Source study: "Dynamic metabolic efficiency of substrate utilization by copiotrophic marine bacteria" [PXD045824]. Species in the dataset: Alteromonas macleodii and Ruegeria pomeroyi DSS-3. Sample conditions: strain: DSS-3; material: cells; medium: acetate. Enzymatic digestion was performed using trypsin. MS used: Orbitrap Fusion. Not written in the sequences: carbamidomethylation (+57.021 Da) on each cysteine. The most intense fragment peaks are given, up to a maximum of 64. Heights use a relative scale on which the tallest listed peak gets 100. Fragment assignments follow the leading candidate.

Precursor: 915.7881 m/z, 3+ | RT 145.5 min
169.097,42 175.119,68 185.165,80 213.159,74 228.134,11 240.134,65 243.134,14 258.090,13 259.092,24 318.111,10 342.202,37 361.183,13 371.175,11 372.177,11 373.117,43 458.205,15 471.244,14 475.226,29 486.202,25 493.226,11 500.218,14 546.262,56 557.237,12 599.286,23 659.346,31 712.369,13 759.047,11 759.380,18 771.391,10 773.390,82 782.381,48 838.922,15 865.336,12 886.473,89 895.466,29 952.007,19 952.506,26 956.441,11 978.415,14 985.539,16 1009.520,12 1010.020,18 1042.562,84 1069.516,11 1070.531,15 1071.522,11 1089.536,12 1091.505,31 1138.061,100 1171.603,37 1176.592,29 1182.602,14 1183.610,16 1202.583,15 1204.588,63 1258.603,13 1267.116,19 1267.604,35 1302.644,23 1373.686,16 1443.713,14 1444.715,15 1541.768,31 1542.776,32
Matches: unknown
Precursor neutral mass: 2744.342 Da